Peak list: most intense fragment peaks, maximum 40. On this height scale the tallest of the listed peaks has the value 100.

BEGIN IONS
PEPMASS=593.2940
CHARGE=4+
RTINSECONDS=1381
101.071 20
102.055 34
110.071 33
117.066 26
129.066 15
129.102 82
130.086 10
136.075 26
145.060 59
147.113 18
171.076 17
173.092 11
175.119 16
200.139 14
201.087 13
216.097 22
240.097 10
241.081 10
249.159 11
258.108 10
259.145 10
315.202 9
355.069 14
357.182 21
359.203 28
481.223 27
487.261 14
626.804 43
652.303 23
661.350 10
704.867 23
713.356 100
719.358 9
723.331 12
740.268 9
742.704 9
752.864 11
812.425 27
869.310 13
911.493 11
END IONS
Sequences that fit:
1. SGAEEQTSKDSPNKVVPEQPSR, 0.90
Modified residues: none; Molecular formula: C97H160N30O39; Calculated monoisotopic mass: 2369.1459 Da; Cleavages seen: 8 of 21; Organism: Homo sapiens; Observed mass: 2369.147 Da; Order not shown by the fragments: S1-G2, E4-K14, P17-E18, P20-S21
Matched peaks:
Q immonium 101.071
E immonium 102.055
a2 117.066
b2 145.060
y1 175.119
b3 216.097
internal GAE-18 240.097
internal GAE 258.108
y6^2 357.182
y3 359.203
y4 487.261
y6 713.356
y20^3 742.704
y7 812.425
y8 911.493

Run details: Source species: Homo sapiens. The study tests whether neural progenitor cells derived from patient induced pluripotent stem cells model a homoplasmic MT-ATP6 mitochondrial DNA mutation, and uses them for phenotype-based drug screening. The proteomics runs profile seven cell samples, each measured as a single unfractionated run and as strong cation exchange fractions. The sample: method: strong cation exchange fractionation; extract: strong cation exchange peptide fraction; fraction: SCX fraction 4. Proteolysis was carried out with trypsin. Method used for fragmentation: HCD.